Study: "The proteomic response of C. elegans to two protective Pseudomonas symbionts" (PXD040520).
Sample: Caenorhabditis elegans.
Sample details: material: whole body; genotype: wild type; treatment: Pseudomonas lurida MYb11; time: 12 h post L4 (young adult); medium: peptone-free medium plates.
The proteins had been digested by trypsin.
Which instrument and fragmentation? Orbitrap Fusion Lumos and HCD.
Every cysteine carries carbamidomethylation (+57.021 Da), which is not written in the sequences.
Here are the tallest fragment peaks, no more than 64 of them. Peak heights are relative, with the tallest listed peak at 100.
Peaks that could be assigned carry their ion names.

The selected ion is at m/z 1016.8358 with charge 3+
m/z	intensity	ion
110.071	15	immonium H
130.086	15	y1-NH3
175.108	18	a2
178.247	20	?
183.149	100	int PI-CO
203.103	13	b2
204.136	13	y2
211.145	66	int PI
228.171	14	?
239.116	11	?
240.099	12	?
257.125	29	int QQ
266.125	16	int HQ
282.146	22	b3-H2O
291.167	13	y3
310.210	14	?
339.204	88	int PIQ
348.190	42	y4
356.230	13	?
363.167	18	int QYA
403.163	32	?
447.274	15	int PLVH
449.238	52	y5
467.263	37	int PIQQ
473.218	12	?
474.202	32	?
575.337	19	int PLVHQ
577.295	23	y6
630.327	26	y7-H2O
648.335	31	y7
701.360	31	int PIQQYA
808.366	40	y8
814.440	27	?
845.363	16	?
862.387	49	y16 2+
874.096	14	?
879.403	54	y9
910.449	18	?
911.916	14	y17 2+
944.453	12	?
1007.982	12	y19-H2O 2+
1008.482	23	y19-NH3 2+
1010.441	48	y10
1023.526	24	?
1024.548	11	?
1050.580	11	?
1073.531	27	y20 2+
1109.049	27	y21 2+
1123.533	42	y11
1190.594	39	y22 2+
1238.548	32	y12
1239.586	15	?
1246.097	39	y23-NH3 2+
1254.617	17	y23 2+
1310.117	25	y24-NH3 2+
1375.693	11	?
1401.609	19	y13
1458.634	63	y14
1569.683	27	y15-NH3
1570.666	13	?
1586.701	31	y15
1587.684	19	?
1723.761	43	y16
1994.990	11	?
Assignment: TTPIQQYALPLVHQGYDIMACAQTGSGK
Est. probability: 99%
Mods: only the fixed ones | Mass error: +0.4 ppm | Share of listed intensity explained: 79% | Bonds covered: 21 of 27 | Organism: Caenorhabditis elegans